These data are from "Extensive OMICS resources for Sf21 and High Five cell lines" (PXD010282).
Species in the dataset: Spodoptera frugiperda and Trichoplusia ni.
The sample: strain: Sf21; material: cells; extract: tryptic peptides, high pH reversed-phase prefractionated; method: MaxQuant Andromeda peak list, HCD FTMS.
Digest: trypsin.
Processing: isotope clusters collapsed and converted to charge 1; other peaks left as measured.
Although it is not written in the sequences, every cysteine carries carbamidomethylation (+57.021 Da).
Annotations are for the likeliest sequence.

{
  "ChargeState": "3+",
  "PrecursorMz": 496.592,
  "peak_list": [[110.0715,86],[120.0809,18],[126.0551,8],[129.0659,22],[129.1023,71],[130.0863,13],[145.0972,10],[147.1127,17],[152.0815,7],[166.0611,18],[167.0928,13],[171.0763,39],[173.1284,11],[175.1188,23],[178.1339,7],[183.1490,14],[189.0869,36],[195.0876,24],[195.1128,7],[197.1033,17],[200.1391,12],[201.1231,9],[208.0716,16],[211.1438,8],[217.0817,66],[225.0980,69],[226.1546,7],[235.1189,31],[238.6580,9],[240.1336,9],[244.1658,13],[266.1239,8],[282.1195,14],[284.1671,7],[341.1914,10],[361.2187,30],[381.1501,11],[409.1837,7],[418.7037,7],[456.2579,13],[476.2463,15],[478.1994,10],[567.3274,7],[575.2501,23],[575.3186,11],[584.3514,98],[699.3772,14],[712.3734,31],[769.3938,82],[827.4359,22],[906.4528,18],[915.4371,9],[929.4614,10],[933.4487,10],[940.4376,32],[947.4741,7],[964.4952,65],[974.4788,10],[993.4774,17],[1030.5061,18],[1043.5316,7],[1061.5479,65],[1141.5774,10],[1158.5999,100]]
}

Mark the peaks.
110.0715 = imm(H), 129.1023 = y1-H2O, 130.0863 = y1-NH3, 147.1127 = y1, 183.1490 = LP-CO internal, 189.0869 = a2, 195.1128 = PP internal, 211.1438 = LP internal, 217.0817 = b2, 226.1546 = y2-H2O, 235.1189 = PH internal, 244.1658 = y2, 266.1239 = HQ internal, 284.1671 = y5-NH3 2+, 341.1914 = y6-H2O 2+, 381.1501 = HQD internal, 567.3274 = y5-NH3, 584.3514 = y5, 699.3772 = y6, 827.4359 = y7, 947.4741 = y8-NH3, 964.4952 = y8, 1043.5316 = y9-H2O, 1061.5479 = y9, 1141.5774 = y10-NH3, 1158.5999 = y10

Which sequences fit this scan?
{"TDLPPHQDPSRPK": "confident"}